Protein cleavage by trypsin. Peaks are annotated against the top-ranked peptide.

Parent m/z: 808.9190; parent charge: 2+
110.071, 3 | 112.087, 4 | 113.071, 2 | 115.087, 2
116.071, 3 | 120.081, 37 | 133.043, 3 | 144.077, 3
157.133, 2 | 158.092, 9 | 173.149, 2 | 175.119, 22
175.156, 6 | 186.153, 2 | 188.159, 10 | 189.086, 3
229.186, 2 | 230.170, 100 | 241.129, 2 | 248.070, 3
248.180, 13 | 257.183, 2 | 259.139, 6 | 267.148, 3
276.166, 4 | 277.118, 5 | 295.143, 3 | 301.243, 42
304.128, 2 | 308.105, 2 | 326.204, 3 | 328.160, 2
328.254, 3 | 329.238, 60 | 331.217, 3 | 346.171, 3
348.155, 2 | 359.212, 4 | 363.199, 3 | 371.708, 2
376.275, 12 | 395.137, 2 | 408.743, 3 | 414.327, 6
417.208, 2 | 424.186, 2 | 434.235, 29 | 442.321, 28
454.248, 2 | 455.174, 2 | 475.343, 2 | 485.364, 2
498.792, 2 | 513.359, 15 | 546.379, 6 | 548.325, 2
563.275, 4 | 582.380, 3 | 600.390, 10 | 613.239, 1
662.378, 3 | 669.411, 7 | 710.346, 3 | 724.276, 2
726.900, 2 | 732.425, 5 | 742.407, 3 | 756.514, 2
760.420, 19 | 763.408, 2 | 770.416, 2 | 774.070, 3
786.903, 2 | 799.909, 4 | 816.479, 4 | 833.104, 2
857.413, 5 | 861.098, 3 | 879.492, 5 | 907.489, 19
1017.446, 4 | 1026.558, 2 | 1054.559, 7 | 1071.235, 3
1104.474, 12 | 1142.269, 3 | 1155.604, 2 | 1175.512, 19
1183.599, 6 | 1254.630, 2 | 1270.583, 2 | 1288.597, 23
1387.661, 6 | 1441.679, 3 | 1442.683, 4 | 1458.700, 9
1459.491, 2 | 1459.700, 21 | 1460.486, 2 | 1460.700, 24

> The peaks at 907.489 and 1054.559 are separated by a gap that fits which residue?
A difference of 147.070 is observed; it matches phenylalanine (F), residue mass 147.068.

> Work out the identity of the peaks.
175.119 [y1], 276.166 [y2], 363.199 [y3], 434.235 [y4], 563.275 [y5], 710.346 [y6], 857.413 [y7], 1017.446 [y8], 1104.474 [y9], 1175.512 [y10], 1288.597 [y11], 329.238 [b1], 442.321 [b2], 513.359 [b3], 600.390 [b4], 760.420 [b5], 907.489 [b6], 1054.559 [b7], 1183.599 [b8], 1254.630 [b9], 158.092 [y1-NH3], 259.139 [y2-NH3], 346.171 [y3-NH3], 417.208 [y4-NH3], 1270.583 [y11-H2O], 582.380 [b4-H2O], 742.407 [b5-H2O], 301.243 [a1], 414.327 [a2], 485.364 [a3], 732.425 [a5], 879.492 [a6], 1026.558 [a7], 1155.604 [a8], 799.909 [precursor-H2O++], 189.086 [int. ST], 248.070 [int. SC(cam)], 267.148 [int. FF-CO], 277.118 [int. FE], 295.143 [int. FF], 308.105 [int. C(cam)F], 348.155 [int. FEA], 395.137 [int. SC(cam)F], 424.186 [int. FFE], 455.174 [int. C(cam)FF], 112.087 [Imm-R-NH3], 120.081 [Imm-F], 133.043 [Imm-C(cam)], 230.170 [intact tag]

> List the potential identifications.
* (tmt)-VIASC(cam)FFEASTR	99%

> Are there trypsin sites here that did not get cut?
It has none.